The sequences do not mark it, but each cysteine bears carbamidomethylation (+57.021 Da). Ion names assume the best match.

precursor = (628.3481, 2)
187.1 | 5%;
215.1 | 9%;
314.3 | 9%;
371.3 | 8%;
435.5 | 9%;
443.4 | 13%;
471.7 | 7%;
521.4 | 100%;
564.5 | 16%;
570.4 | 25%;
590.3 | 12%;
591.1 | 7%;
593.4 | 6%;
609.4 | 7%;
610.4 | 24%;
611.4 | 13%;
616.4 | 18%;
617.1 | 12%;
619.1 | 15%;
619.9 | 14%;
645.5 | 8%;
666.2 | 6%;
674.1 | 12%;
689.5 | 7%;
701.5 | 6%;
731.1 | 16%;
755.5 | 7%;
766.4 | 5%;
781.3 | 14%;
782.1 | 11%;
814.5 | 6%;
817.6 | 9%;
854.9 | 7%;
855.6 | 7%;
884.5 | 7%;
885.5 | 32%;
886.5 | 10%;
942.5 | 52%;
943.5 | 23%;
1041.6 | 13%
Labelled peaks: y5 (590.3); y6 (689.5); y8 (885.5); y8^2+ (443.4); y9 (942.5); y9^2+ (471.7); y10 (1041.6); y10^2+ (521.4); b2 (215.1); b3 (314.3); b4 (371.3); a2 (187.1); y8 isotope (886.5); y9 isotope (943.5)
Top hit: DVVGPVVENISK, probability 99%
Modified residues: none; Chemical formula: C55H94N14O19; Precursor mass error: -0.3 ppm; Cleavages seen: 5 of 11; Measured neutral mass: 1254.682 Da; Order not fixed by the main ion series: D1-V2, P5-V6, E8-K12

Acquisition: Derived from Magallana gigas. The protein sample was treated with trypsin for digestion. Fragment m/z values are accurate only to about 0.5.